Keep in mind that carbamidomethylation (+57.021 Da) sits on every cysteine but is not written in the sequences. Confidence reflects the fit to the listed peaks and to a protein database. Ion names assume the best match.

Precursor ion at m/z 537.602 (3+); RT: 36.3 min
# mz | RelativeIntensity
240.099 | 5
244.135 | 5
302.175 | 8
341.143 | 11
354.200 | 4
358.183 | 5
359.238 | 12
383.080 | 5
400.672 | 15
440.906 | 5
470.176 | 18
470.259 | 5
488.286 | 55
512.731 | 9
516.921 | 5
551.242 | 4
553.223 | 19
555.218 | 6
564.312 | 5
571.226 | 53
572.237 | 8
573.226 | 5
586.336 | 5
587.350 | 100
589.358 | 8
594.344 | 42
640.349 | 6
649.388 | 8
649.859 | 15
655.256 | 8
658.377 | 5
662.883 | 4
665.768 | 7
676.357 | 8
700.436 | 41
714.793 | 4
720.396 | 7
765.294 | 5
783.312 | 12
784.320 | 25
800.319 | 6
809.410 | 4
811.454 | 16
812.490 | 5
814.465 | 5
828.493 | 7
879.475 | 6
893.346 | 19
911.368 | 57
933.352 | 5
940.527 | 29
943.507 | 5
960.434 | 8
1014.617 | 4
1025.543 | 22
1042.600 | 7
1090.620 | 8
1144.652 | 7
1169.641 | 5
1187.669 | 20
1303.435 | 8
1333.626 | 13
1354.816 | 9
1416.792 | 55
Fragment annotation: 341.143 = internal PDQ; 359.238 = y3; 470.176 = b4; 470.259 = internal QIVE; 488.286 = y4; 512.731 = b9^2+; 553.223 = b5-18; 571.226 = b5; 587.350 = y5; 700.436 = y6; 765.294 = b7-18; 783.312 = b7; 811.454 = y7-17; 828.493 = y7; 893.346 = b8-18; 911.368 = b8; 943.507 = y8
Leading candidate: SHNMTPDQIVEAIR
Probability: 0.99
Molecular formula: C67H111N21O23S
Theoretical neutral mass: 1609.7882 Da
Bond coverage: 8 of 13
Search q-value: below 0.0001
Order taken from the database: S1-M4, A12-R14

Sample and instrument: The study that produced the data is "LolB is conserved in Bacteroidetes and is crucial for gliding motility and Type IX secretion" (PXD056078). Taxon: Flavobacterium johnsoniae. Digestion: trypsin. MS instrument: timsTOF Pro.